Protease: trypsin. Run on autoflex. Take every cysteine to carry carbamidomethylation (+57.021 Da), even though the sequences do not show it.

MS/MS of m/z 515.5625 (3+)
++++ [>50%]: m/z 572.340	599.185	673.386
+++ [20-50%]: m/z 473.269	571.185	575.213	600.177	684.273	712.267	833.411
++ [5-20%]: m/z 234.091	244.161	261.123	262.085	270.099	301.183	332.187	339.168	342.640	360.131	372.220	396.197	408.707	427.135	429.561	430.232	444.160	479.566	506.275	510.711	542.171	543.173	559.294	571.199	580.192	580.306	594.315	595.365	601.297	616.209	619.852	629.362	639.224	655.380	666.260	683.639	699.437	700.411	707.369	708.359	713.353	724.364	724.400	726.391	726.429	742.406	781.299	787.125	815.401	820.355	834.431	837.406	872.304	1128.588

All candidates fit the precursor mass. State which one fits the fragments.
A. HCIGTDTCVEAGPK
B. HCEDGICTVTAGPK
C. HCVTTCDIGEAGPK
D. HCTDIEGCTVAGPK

Candidate B.

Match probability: 0.99
Fragment matches: internal-CT-CO (234.091) | y2 (244.161) | internal-CT (262.085) | a2 (270.099) | y3 (301.183) | y4 (372.220) | y8-NH3++ (408.707) | b3 (427.135) | y5 (473.269) | b4 (542.171) | y6 (572.340) | b5 (599.185) | y7-H2O (655.380) | y7 (673.386) | a6 (684.273) | b6 (712.267) | y8-H2O (815.401) | y8 (833.411) | b7 (872.304)